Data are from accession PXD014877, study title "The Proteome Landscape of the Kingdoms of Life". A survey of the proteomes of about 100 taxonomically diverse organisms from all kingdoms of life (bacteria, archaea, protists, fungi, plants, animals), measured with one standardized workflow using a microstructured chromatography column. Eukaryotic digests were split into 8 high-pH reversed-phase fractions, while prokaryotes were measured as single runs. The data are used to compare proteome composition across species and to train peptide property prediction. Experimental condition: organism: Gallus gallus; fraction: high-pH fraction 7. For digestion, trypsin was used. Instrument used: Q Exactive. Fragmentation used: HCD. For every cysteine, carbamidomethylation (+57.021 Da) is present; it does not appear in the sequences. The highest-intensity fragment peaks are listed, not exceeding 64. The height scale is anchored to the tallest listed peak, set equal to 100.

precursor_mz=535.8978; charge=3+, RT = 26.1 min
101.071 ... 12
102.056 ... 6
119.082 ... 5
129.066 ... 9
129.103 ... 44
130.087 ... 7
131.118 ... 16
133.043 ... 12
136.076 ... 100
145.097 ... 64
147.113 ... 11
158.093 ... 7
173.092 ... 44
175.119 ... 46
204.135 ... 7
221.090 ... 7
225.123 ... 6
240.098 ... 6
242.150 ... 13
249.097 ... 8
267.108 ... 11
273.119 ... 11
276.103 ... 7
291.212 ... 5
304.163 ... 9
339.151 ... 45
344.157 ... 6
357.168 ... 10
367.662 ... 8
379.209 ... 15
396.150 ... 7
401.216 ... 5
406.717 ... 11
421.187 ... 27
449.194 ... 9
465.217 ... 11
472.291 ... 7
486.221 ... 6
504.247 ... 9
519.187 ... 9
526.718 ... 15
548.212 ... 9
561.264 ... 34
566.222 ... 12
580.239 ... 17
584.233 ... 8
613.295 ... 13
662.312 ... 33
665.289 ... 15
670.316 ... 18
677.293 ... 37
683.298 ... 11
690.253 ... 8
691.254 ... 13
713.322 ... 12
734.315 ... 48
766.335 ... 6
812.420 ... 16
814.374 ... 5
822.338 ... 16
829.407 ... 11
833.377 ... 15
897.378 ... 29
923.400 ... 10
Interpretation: EHESTVTCTGAEER
Probability correct: 99%
PTMs: only the fixed ones; Chemical formula: C62H100N20O28S; Calculated mass: 1604.6737 Da; Precursor mass error: -1.3 ppm; Backbone bonds with an ion: 10 of 13; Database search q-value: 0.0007; Source protein: Biorientation of chromosomes in cell division 1 like 1 (BOD1L1, A0A8V0Y0I4); Protein positions: 1726-1739; Protein's organism: Gallus gallus; Precursor neutral mass: 1604.672 Da; Stretches of unproven order: E1-H2, S4-T5, A11-E12
Fragment matches: 175.119: y1 | 561.264: y5 | 662.312: y6 | 822.338: y7 | 665.289: b6-H2O | 133.043: imm C(cam) | 566.222: b5-H2O | 267.108: b2 | 683.298: b6 | 923.400: y8 | 304.163: y2 | 504.247: y4 | 249.097: b2-H2O | 584.233: b5 | 158.093: y1-NH3 | 396.150: b3 | 102.056: a1 | 486.221: y4-H2O | 766.335: b7-H2O